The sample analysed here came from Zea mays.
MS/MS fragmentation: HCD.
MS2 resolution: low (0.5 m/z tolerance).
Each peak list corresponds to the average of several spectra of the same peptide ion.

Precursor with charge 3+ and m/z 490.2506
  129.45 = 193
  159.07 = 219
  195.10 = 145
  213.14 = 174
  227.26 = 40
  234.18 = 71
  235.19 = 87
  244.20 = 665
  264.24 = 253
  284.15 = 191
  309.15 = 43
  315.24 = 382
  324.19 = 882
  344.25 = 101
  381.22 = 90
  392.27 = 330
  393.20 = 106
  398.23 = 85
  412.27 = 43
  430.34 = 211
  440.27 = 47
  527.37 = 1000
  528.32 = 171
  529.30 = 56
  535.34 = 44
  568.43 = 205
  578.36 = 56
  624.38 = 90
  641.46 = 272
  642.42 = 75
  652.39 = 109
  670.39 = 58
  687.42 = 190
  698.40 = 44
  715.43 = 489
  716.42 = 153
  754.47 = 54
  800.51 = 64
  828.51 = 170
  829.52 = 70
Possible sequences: {"WHPFFLNPDAPK": 0.99}
PTMs: none
Formula: C73H97N17O16
Residues whose order the peaks leave open: W1-H2, P3-F4, P11-K12
Fragment matches:
y5: 527.37
b2: 324.19
y2: 244.20
b5: 715.43
y3: 315.24
y6: 641.46
y5++: 264.24
y4: 430.34
b4: 568.43
a5: 687.42
y5 iso1: 528.32
b6: 828.51
b5 iso1: 716.42
y6-NH3: 624.38
y6 iso1: 642.42
b6 iso1: 829.52
y7: 754.47
b5-NH3: 698.40
y4-H2O: 412.27
y2-NH3: 227.26